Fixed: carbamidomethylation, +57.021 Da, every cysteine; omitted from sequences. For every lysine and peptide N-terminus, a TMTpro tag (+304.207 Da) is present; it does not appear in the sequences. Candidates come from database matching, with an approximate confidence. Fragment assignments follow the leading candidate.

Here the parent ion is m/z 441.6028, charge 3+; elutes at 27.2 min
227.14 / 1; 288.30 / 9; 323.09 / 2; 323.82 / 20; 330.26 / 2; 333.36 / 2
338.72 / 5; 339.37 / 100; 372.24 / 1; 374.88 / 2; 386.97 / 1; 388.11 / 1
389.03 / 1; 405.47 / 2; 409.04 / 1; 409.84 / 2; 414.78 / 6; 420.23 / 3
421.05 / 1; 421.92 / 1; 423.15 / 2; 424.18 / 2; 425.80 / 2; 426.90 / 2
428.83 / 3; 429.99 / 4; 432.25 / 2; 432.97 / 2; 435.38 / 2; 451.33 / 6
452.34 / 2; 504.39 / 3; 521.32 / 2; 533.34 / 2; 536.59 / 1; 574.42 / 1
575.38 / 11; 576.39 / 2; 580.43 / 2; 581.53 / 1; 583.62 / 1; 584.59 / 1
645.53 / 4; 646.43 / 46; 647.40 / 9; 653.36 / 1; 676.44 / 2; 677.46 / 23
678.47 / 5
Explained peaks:
- 288.30: b3^2
- 323.82: b4^2
- 339.37: y3^2
- 374.88: y4^2
- 451.33: y1
- 452.34: y1 isotope
- 504.39: b2
- 575.38: b3
- 576.39: b3 isotope
- 580.43: y2
- 646.43: b4
- 647.40: b4 isotope
- 677.46: y3
- 678.47: y3 isotope
Candidate: AQAAPEK
Posterior probability: 0.99
Mods: only the fixed ones | Calculated monoisotopic mass: 1321.7851 Da | Explained intensity: 77% | Backbone bonds with an ion: 5 of 6 | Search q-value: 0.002 | Precursor neutral mass: 1321.787 Da

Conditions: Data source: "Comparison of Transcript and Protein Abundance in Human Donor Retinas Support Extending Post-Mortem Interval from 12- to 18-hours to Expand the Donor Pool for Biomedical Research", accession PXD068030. The biological material was derived from Homo sapiens. Conditions of this sample: material: retina (macular punch inferior to fovea); mixed in multiplex: post-mortem interval 12 h and 18 h, 7 donors; fraction: high pH fraction 22% acetonitrile. The digestion used trypsin. Acquisition details: instrument Orbitrap Eclipse, fragmentation CID. Fragment tolerance: 0.5 m/z.